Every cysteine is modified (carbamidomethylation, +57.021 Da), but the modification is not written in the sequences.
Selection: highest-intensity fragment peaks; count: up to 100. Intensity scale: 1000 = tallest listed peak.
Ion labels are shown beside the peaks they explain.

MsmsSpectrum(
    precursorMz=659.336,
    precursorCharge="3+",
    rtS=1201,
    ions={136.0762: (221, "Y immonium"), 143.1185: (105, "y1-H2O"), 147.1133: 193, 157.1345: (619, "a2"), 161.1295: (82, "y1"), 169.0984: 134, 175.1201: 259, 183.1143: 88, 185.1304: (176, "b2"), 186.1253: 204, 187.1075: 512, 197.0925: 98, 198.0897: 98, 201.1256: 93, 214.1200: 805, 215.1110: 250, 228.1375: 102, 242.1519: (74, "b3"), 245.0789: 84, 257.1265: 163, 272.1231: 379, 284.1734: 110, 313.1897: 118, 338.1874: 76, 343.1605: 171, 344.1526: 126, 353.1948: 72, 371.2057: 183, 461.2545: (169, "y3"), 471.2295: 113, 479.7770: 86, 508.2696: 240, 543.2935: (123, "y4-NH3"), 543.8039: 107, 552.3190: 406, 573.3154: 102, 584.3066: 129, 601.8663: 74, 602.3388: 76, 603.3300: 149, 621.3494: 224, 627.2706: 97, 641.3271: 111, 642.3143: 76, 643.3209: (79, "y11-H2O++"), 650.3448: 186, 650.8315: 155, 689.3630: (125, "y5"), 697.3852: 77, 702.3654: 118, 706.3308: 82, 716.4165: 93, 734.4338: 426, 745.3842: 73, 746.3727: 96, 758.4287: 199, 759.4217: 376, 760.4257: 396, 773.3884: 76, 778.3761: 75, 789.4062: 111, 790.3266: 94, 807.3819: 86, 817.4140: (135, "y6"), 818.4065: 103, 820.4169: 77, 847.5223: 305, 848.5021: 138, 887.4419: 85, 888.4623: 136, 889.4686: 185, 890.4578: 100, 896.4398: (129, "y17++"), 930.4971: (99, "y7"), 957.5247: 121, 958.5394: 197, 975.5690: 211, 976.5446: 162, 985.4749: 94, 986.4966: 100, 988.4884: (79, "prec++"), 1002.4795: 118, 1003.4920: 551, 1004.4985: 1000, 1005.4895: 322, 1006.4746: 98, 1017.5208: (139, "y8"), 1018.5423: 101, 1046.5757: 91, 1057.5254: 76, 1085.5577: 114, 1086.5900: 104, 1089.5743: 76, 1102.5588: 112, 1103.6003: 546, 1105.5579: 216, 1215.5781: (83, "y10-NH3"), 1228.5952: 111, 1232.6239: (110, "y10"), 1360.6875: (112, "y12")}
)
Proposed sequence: AIGSASEGAQSSLQEVYHK(+14.02)
ID confidence: long shot, 20%
Next best: AIGSASEGAQSSLQE(+14.02)VYHK, long shot, 10%
Neutral mass: 1974.986 Da

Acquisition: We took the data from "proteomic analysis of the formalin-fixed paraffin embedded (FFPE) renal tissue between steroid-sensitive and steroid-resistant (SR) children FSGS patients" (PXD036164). Sample source (organism): Homo sapiens. Sample details: material: kidney biopsy, formalin-fixed paraffin-embedded; clinical group: focal segmental glomerulosclerosis (children). The peptides result from digestion with trypsin. MS2 spectra: HCD, acquired on Q Exactive HF.